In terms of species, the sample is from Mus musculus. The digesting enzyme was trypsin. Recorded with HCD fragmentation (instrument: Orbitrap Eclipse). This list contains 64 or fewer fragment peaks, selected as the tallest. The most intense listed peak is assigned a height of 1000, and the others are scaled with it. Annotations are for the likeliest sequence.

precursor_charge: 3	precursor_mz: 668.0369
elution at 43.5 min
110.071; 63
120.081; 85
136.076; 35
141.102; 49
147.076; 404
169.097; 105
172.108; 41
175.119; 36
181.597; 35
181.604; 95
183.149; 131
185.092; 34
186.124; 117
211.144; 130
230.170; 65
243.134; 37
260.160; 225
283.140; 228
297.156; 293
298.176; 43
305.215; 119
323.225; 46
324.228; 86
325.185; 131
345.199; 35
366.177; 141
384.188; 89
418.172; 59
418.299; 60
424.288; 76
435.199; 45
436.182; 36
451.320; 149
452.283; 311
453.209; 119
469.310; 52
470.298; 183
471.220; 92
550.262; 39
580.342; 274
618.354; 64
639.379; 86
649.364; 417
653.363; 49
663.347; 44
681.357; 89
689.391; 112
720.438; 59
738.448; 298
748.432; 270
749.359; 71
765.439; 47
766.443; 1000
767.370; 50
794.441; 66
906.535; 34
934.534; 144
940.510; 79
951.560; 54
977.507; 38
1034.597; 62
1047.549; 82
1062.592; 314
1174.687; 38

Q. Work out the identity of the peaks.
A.
y1: 147.08
y2: 260.16
y4: 470.30
y9: 940.51
b1: 452.28
b2: 580.34
b4: 766.44
b6: 934.53
b7: 1062.59
y2-NH3: 243.13
b3-H2O: 649.36
b4-H2O: 748.43
a1: 424.29
a3: 639.38
a4: 738.45
a6: 906.54
a7: 1034.60
internal PA-CO: 141.10
internal PA: 169.10
internal PL-CO: 183.15
internal SP: 185.09
internal PL: 211.14
internal QPG: 283.14
internal PAQ: 297.16
internal SPL: 298.18
internal PLL: 324.23
internal PGQT: 384.19
internal PGQTS: 471.22
Imm-F: 120.08
whole tag: 305.22

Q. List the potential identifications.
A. (+304.21)-FQSVPAQPGQTSPLLQ, probability 0.99

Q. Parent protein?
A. Clathrin heavy chain 1 (Cltc, Q68FD5), residues 401 to 416 (shared; other genes: 1).